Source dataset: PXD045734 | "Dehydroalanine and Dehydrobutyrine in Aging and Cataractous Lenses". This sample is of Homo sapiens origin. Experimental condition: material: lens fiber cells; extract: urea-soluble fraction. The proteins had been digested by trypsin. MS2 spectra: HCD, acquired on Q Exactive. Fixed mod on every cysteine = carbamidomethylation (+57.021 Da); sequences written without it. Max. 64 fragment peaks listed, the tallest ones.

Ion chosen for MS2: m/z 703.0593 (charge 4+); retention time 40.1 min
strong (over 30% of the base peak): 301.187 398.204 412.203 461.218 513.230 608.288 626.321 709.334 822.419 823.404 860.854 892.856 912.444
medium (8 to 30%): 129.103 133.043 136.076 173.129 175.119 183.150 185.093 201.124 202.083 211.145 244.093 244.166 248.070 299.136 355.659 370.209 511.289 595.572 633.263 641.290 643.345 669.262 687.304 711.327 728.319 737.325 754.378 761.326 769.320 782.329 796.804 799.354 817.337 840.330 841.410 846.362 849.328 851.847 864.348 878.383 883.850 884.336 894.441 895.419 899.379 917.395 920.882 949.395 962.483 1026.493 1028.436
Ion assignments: 244.166 is y2; 301.187 is y3; 461.218 is y4; 608.288 is y5; 709.334 is y6; 822.419 is y7; 669.262 is y12++; 769.320 is y14++; 849.328 is y15++; 892.856 is y16++; 949.395 is y17++; 1028.436 is y19++; 211.145 is b2; 511.289 is b5; 626.321 is b6; 754.378 is b7; 841.410 is b8; 912.444 is b9; 129.103 is y1-H2O; 962.483 is y9-CH4SO; 737.325 is y14-CH4SO++; 817.337 is y15-CH4SO++; 840.330 is y15-H2O++; 860.854 is y16-CH4SO++; 883.850 is y16-H2O++; 884.336 is y16-NH3++; 917.395 is y17-CH4SO++; 823.404 is b8-H2O; 894.441 is b9-H2O; 895.419 is b9-NH3; 183.150 is a2; 173.129 is LS-CO internal; 185.093 is PS internal; 201.124 is LS internal; 202.083 is SN internal; 244.093 is DQ internal; 248.070 is SC internal; 299.136 is PSN internal; 398.204 is PSNV internal; 513.230 is PSNVD internal; 641.290 is PSNVDQ internal; 133.043 is immonium C(cam)
ID: LPSNVDQSALSCSLSADGM(+15.99)LTFCGPK with a calcium ion in place of two protons (+37.947 Da); the site is not settled, good
Protein match: Alpha-crystallin A chain (CRYAA, P02489)
Taxon: Homo sapiens
Observed mass: 2808.208 Da